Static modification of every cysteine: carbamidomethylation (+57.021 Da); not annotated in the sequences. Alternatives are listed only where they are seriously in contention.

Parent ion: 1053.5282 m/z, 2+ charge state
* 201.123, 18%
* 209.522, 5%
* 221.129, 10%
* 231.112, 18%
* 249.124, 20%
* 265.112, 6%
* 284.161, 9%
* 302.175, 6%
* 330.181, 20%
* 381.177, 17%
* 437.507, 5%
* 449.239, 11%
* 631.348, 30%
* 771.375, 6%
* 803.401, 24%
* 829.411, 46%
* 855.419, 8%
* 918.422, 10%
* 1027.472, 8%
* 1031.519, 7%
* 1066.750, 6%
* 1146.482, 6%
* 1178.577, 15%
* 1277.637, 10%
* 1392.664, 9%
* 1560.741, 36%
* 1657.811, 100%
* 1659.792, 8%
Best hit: FTVTPPADVFIDGDQRLNT
Posterior probability: 99%
Modified residues: none; Formula: C94H144N24O31; Error: -0.5 ppm; Matched intensity: 85%; Backbone bonds with an ion: 10 of 18; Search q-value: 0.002; From protein: Photosystem II extrinsic protein U (psbU, P74765); Residues: 117-135; Neutral mass: 2105.042 Da
Fragment matches:
* 201.123, 18% = internal TV
* 209.522, 5% = none
* 221.129, 10% = a2
* 231.112, 18% = b2-H2O
* 249.124, 20% = b2
* 265.112, 6% = none
* 284.161, 9% = none
* 302.175, 6% = none
* 330.181, 20% = b3-H2O
* 381.177, 17% = internal PPAD
* 437.507, 5% = none
* 449.239, 11% = b4
* 631.348, 30% = y5
* 771.375, 6% = none
* 803.401, 24% = y7
* 829.411, 46% = b8
* 855.419, 8% = none
* 918.422, 10% = y8
* 1027.472, 8% = none
* 1031.519, 7% = y9
* 1066.750, 6% = none
* 1146.482, 6% = none
* 1178.577, 15% = y10
* 1277.637, 10% = y11
* 1392.664, 9% = y12
* 1560.741, 36% = y14
* 1657.811, 100% = y15
* 1659.792, 8% = none

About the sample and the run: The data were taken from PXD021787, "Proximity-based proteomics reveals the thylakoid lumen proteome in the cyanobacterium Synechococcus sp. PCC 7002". The study's record names Synechococcus sp. and Picosynechococcus sp. PCC 7002. The sample: strain: PCC 7002; material: cells; medium: A+ medium, 37 °C, continuous light; treatment: biotin-phenol 2.5 mM 30 min then H2O2 10 mM 1 min (APEX2 labelling); extract: streptavidin enrichment of biotinylated proteins, on-bead trypsin digest. The protease here was trypsin. Instrument: Q Exactive HF-X. Fragment peaks have been charge-reduced to 1+ wherever their charge could be determined.